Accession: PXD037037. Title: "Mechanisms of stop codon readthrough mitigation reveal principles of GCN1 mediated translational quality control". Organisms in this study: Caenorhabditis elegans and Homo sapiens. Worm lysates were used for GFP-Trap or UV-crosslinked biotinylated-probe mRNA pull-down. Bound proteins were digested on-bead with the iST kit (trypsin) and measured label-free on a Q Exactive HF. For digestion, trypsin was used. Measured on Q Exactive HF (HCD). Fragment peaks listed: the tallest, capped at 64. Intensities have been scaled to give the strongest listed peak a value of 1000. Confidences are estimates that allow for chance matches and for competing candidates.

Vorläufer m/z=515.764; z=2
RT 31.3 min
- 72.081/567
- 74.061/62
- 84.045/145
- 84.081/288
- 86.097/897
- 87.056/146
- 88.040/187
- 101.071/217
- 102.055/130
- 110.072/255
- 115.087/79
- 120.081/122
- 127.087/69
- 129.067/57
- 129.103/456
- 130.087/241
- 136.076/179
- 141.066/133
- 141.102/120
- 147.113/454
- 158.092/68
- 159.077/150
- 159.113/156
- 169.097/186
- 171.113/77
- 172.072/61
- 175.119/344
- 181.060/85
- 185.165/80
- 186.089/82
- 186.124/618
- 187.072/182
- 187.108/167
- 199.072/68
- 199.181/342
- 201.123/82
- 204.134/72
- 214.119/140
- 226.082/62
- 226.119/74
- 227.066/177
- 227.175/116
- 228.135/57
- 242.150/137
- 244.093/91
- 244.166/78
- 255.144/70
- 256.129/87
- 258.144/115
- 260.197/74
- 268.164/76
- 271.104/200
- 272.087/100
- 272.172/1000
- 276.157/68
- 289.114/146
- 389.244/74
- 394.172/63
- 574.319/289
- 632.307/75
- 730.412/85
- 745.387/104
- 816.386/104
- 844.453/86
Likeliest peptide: ADNGVGQLEK
Reliability: 0.99
Mods: none
Calculated monoisotopic mass: 1029.5091 Da
Matched intensity: 43%
Bond coverage: 6 of 9
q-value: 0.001
From protein: NCAM (Neural cell adhesion molecule) homolog (ncam-1, Q8MQ86)
Residues: 582-591
Order not fixed by the main ion series: A1-D2, G4-V5, G6-Q7
Annotated peaks: imm V 72.081; imm E-H2O 84.045; imm K-NH3 84.081; imm L/I 86.097; imm N 87.056; imm D 88.040; imm Q 101.071; imm E 102.055; y1-H2O 129.103; y1-NH3 130.087; y1 147.113; a2 159.077; b2 187.072; internal GVG 214.119; y2-H2O 258.144; y2 276.157; y3 389.244; y5 574.319; y7 730.412; y8 844.453